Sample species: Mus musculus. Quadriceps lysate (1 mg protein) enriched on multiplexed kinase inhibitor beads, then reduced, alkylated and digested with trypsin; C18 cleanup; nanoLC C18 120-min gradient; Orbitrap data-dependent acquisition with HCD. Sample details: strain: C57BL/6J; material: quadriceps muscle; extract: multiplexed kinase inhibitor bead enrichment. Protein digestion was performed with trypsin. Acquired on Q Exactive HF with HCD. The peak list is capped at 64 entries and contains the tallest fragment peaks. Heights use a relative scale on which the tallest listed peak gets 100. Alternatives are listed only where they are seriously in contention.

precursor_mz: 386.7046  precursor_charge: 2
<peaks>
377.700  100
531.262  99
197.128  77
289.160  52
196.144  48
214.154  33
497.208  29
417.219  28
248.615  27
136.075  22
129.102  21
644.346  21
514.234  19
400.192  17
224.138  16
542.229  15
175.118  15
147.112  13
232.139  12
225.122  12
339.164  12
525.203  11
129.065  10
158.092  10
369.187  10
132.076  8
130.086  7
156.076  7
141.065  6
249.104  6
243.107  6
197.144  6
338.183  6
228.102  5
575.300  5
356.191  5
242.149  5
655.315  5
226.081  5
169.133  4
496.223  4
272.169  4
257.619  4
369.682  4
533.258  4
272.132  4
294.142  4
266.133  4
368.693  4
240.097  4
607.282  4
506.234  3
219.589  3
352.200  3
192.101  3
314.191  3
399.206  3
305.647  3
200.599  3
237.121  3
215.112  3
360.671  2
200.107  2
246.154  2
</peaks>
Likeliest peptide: QLNQGGR, confident, 99%
Mods: none
Formula: C30H53N13O11
Calculated mass: 771.3987 Da
Mass error: -5.3 ppm
Share of listed intensity explained: 54%
Species: Mus musculus
Measured neutral mass: 771.395 Da
Order not fixed by the main ion series: none
Explained peaks: 377.700 precursor-H2O²⁺ | 531.262 y(5) | 289.160 y(3) | 214.154 a(2) | 417.219 y(4) | 644.346 y(6) | 514.234 y(5)-NH3 | 400.192 y(4)-NH3 | 224.138 b(2)-H2O | 175.118 y(1) | 232.139 y(2) | 225.122 b(2)-NH3 | 339.164 b(3)-NH3 | 158.092 y(1)-NH3 | 243.107 int(NQ) | 338.183 b(3)-H2O | 356.191 b(3) | 242.149 b(2) | 257.619 y(5)-NH3²⁺ | 272.132 y(3)-NH3 | 266.133 y(5)²⁺ | 399.206 y(4)-H2O | 200.599 y(4)-NH3²⁺ | 215.112 y(2)-NH3